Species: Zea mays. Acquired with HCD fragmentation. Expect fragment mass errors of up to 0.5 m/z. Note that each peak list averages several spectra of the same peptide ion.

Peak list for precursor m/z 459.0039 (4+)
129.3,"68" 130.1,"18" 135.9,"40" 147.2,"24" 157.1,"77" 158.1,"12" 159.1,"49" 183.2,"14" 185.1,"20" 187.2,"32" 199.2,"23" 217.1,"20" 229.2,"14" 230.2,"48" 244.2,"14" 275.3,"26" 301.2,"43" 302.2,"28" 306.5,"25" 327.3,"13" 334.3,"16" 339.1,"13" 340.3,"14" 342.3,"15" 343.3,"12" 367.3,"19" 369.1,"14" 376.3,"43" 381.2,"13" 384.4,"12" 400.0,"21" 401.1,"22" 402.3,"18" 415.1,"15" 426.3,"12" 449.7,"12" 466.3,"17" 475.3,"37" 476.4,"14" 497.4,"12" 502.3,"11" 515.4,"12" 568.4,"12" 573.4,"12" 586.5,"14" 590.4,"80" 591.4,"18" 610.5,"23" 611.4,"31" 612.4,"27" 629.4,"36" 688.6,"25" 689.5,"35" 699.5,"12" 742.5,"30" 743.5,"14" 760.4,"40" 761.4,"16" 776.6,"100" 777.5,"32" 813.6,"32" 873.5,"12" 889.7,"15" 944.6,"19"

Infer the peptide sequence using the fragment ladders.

The neutral mass is 1831.986 Da for the 4+ precursor at m/z 459.0039.

y series (read from the C-terminus; start 19.018, water plus a proton):
y1 147.2: +128.2 = K/Q
y2 275.3: +128.1 = K/Q
y3 376.3: +101.0 = T
y4 475.3: +99.0 = V
y5 590.4: +115.1 = D
y6 689.5: +99.1 = V
y7 776.6: +87.1 = S
y8 889.7: +113.1 = L/I
Gap between the last y ion and the whole peptide (MH+): 943.3 = a gap, not read here

b ladder as read from the N-terminus, with a proton (1.007) as the base:
b2 185.1: +184.1 = a gap (could be A + L/I, or P + S, in either order)
b(n) 699.5: +514.4 = a gap, not read here
b(n) 813.6: +114.1 = N
b(n) 944.6: +131.0 = M

Together the steps give <184.1><514.4>NMLSVDVT(K/Q)(K/Q), with each open stretch written as its mass. Each L may be isoleucine.

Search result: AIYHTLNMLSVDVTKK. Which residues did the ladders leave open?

184.1: AI, 184.121 by calculation
514.4: YHTL, 514.254 by calculation
Whole peptide: calculated 1831.987 Da, measured 1831.986.

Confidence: 99%
Peaks accounted for:
- 776.6: y7+
- 590.4: y5+
- 157.1: a2+
- 376.3: y3+
- 475.3: y4+
- 689.5: y6+
- 813.6: b7+
- 777.5: y7+ isotope
- 275.3: y2+
- 147.2: y1+
- 185.1: b2+
- 944.6: b8+
- 591.4: y5+ isotope
- 889.7: y8+
- 476.4: y4+ isotope
- 699.5: b6+